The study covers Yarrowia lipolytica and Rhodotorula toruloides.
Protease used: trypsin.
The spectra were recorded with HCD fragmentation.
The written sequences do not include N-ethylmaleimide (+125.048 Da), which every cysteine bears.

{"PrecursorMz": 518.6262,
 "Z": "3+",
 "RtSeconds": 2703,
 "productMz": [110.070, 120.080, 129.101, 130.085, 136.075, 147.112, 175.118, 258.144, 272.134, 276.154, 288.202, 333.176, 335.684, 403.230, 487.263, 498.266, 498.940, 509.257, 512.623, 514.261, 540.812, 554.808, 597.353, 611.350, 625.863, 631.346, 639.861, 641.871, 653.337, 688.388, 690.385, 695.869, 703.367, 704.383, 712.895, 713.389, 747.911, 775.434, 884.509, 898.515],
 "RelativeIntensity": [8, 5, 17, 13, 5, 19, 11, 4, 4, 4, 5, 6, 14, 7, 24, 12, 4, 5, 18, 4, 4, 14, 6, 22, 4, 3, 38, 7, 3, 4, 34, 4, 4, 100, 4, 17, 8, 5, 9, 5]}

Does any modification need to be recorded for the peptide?
No, none to report.

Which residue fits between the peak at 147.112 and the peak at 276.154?
The distance between the peaks is 129.042, which fits the residue mass of glutamate (E), 129.043.

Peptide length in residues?
The peptide has 13 residues.

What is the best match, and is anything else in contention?
RDIERPVELLGEK
Probability correct: 99%
Lower-ranked matches: none

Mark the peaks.
  147.112 y1
  276.154 y2
  333.176 y3
  688.388 y6
  884.509 y8
  641.871 y11 2+
  272.134 b2
  514.261 b4
  335.684 b5 2+
  498.266 b8 2+
  554.808 b9 2+
  611.350 b10 2+
  639.861 b11 2+
  704.383 b12 2+
  129.101 y1-H2O
  130.085 y1-NH3
  258.144 y2-H2O
  690.385 y12-H2O 2+
  653.337 b5-NH3
  631.346 b11-NH3 2+
  695.869 b12-NH3 2+
  512.623 prec-H2O 3+